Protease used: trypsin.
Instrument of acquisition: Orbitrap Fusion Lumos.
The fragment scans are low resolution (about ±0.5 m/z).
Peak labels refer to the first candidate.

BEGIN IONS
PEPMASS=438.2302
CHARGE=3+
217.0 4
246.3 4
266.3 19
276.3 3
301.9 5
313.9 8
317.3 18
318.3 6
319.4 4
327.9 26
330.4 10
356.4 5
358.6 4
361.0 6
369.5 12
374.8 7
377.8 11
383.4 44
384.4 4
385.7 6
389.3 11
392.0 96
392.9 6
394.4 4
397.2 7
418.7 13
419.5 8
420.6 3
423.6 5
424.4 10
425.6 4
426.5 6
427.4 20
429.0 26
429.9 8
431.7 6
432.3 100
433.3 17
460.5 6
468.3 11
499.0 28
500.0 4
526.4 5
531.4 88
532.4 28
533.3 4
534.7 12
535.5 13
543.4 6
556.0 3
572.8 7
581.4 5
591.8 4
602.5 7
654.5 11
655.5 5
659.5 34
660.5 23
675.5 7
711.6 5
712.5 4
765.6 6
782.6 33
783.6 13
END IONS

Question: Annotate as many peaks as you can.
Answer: y2 +AR = 246.3, y3 +A = 317.3, y4 +D = 432.3, y5 +V = 531.4, y5^2 = 266.3, y6 +A = 602.5, y6^2 = 301.9, y7 +G = 659.5, y7^2 = 330.4, y8^2 +Q = 394.4, b4 = 526.4, b5 +Q = 654.5, b5^2 = 327.9, b6 +G = 711.6, b6^2 = 356.4, b7 +A = 782.6, b7^2 = 392.0, b9^2 +VD = 499.0, b10^2 +A = 534.7, y4 M+1 = 433.3, y5 M+1 = 532.4, b5 M+1 = 655.5, b7 M+1 = 783.6

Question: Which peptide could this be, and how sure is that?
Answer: LHQFQGAVDAAR - high